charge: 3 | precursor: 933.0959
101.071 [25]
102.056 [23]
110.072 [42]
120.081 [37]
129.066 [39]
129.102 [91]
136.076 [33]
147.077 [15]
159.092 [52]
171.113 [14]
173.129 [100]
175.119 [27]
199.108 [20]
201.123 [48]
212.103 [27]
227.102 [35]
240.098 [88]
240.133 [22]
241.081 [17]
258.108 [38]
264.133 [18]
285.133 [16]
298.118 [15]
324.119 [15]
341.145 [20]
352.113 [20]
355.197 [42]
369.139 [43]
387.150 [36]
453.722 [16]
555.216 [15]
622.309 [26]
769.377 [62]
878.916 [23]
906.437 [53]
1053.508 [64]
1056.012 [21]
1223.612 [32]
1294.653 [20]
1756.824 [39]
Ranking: {"EQEWNPEKPDSYAGIFHFNFWR": "secure"}
Calculated mass: 2796.2721 Da
Mass error: -2.2 ppm
Backbone bonds with an ion: 11 of 21
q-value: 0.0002
Protein match: Calpain-5 (Capn5, O08688)
Location: 106-127
Stretches of unproven order: E1-Q2, W4-N5, P6-K8, P9-Y12, G14-I15, N19-W21
Peak annotations: {"175.119": "y1", "622.309": "y4", "769.377": "y5", "906.437": "y6", "453.722": "y6++", "1053.508": "y7", "1223.612": "y9", "1294.653": "y10", "1756.824": "y14", "878.916": "y14++", "1056.012": "y17++", "258.108": "b2", "387.150": "b3", "240.098": "b2-H2O", "241.081": "b2-NH3", "369.139": "b3-H2O", "555.216": "b4-H2O", "102.056": "a1", "129.066": "int(AG)", "171.113": "int(GI)", "199.108": "int(PE-CO)", "212.103": "int(NP)", "227.102": "int(PE)", "285.133": "int(FH)", "341.145": "int(NPE)", "355.197": "int(PEK)", "101.071": "immonium Q", "110.072": "immonium H", "120.081": "immonium F", "136.076": "immonium Y", "159.092": "immonium W"}

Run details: The study covers Homo sapiens and Mus musculus. Conditions of this sample: strain: Pan02 (pancreatic cancer cell line); material: exosomes from cell culture supernatant; extract: sequential ultracentrifugation, tryptic digest. Protease used: trypsin. Dissociation method: HCD.